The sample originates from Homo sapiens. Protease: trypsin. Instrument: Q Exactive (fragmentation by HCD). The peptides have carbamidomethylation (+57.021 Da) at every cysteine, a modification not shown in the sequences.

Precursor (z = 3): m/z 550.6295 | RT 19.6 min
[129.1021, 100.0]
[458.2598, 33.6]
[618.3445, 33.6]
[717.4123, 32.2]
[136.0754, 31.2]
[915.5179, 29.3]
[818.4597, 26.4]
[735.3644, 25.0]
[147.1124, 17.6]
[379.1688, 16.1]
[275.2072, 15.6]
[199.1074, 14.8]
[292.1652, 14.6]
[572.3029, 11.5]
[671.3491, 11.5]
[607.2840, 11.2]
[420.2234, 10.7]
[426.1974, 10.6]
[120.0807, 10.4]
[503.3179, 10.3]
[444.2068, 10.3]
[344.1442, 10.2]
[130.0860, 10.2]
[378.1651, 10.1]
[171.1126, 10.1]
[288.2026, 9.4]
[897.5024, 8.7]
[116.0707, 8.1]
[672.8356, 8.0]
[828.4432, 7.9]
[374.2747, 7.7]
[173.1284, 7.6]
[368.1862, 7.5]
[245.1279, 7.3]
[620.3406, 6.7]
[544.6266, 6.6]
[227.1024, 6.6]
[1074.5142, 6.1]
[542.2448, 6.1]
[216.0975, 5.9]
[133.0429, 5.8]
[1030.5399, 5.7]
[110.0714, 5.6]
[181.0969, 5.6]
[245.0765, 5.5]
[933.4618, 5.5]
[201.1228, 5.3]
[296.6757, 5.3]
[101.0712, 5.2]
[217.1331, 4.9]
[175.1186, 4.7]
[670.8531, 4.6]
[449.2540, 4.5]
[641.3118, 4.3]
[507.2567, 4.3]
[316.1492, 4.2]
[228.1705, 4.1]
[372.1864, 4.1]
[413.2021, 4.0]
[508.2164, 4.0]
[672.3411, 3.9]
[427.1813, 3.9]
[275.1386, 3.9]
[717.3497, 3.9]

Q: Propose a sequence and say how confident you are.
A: YKQSLDPTVDEVKK
Chance of being right: 99%
Next best: n/a

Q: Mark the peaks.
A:
101.0712 imm. Q
129.1021 y1-18
130.0860 y1-17
136.0754 imm. Y
147.1124 y1
171.1126 int PT-28
173.1284 int SL-28
181.0969 int PT-18
199.1074 int PT
201.1228 int SL
216.0975 int QS
228.1705 int VK
245.0765 int DE
245.1279 b4-18(2+)
275.1386 b2-17
275.2072 y2
292.1652 b2
316.1492 int SLD
344.1442 int VDE
368.1862 b6(2+)
374.2747 y3
413.2021 int SLDP
420.2234 b3
444.2068 int QSLD
449.2540 y8-18(2+)
458.2598 y8(2+)
503.3179 y4
507.2567 b4
542.2448 int PTVDE
544.6266 precursor-18(3+)
618.3445 y5
620.3406 b5
641.3118 int PTVDEV
670.8531 y12-18(2+)
671.3491 y12-17(2+)
717.3497 b6-18
717.4123 y6
735.3644 b6
818.4597 y7
897.5024 y8-18
915.5179 y8
933.4618 b8
1030.5399 y9

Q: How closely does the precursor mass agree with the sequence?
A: Against the calculated m/z of 550.6297, the error is -0.3 ppm.

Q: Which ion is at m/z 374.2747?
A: That's y3 at m/z 374.2747, in other words the last 3 residues (VKK), charge 1+.

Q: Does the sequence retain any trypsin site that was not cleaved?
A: 2 missed, following K2 and K13.

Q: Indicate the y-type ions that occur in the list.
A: y1, y2, y3, y4, y5, y6, y7, y8 and y9.